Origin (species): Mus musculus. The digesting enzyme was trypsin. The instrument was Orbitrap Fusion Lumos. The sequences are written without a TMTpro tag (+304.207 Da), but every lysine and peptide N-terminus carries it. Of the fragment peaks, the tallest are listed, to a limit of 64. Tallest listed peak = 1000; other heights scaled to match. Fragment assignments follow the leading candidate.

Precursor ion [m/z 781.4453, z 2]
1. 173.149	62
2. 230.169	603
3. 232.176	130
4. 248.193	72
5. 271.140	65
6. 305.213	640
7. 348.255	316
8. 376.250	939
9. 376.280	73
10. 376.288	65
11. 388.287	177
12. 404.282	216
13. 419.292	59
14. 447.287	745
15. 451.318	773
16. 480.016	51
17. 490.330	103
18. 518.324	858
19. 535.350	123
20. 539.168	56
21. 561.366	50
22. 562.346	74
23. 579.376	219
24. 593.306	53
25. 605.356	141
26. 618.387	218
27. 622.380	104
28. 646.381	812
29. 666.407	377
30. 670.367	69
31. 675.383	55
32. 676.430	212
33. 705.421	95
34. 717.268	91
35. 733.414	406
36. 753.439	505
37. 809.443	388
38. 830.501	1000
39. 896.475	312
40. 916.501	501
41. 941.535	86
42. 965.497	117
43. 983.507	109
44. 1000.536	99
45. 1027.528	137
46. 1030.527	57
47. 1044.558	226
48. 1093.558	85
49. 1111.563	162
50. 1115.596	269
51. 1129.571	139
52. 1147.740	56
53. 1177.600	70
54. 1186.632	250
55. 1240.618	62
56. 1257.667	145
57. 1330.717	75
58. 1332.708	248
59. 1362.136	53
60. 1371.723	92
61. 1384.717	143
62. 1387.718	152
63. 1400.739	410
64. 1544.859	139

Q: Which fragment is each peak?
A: 376.250 -> b1, 518.324 -> b3, 646.381 -> b4, 451.318 -> y1, 447.287 -> b2, 305.213 -> intact tag, 753.439 -> y4, 916.501 -> y5, 809.443 -> b5, 666.407 -> y3, 348.255 -> a1, 896.475 -> b6, 1115.596 -> y7, 1186.632 -> y8, 1044.558 -> y6, 579.376 -> y2, 618.387 -> a4, 1111.563 -> b8, 1027.528 -> y6-NH3, 965.497 -> b7-H2O, 983.507 -> b7, 490.330 -> a3, 1093.558 -> b8-H2O, 562.346 -> y2-NH3, 271.140 -> int(AAQ), 419.292 -> a2, 561.366 -> y2-H2O

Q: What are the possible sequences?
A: {"AAAQYSSQK": "99%"}